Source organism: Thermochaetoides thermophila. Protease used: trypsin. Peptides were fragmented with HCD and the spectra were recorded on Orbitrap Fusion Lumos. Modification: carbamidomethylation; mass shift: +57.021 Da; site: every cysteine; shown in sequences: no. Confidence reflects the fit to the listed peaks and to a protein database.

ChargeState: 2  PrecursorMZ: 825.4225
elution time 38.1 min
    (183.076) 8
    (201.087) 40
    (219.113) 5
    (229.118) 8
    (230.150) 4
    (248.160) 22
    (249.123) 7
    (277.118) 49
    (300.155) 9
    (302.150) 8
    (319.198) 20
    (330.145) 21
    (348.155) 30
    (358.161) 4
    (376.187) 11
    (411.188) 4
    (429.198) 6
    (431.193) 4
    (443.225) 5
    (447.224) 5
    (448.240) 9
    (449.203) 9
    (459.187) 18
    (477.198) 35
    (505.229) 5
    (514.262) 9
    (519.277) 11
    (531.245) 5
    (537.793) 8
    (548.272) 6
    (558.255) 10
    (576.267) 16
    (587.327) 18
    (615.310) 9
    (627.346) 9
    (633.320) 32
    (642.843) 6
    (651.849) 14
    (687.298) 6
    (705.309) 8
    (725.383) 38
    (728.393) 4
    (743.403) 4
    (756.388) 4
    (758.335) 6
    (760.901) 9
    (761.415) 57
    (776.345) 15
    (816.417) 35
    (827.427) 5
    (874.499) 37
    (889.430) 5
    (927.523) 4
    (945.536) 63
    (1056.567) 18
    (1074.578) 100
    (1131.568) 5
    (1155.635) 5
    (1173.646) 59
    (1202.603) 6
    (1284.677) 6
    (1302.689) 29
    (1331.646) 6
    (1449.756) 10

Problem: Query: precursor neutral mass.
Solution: (m/z − 1.00728) × 2 = 1648.830 Da.

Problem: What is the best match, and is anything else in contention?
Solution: EAFEVEAIKNAEATK
Match confidence: high
Other contenders: none

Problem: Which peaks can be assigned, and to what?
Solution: b2-H2O = 183.076, b2 = 201.087, internal AF = 219.113, internal EV = 229.118, y2-H2O = 230.150, y2 = 248.160, internal FE-CO = 249.123, internal FE = 277.118, internal VEA = 300.155, y3 = 319.198, b3-H2O = 330.145, b3 = 348.155, internal EVE = 358.161, internal FEV = 376.187, internal EVEA = 429.198, internal KNAE = 443.225, internal AFEV = 447.224, y4 = 448.240, a4 = 449.203, b4-H2O = 459.187, b4 = 477.198, internal FEVE = 505.229, y5 = 519.277, y10²⁺ = 537.793, a5 = 548.272, b5-H2O = 558.255, b5 = 576.267, y11²⁺ = 587.327, y6-H2O = 615.310, y6 = 633.320, y12-H2O²⁺ = 642.843, y12²⁺ = 651.849, b6-H2O = 687.298, b6 = 705.309, y13²⁺ = 725.383, y7-H2O = 743.403, b7-H2O = 758.335, y14²⁺ = 760.901, y7 = 761.415, b7 = 776.345, p-H2O²⁺ = 816.417, y8 = 874.499, b8 = 889.430, y9-H2O = 927.523, y9 = 945.536, y10-H2O = 1056.567, y10 = 1074.578, b10 = 1131.568, y11-H2O = 1155.635, y11 = 1173.646, b11 = 1202.603, y12-H2O = 1284.677, y12 = 1302.689, b12 = 1331.646, y13 = 1449.756

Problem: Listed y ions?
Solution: y2, y3, y4, y5, y6, y7, y8, y9, y10, y11, y12, y13 and y14.

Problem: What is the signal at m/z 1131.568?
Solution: Peak at m/z 1131.568, assigned b10: the first 10 residues (EAFEVEAIKN), charge 1+.

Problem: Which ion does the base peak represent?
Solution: The ion y10 accounts for m/z 1074.578: the last 10 residues (EAIKNAEATK), charge 1+.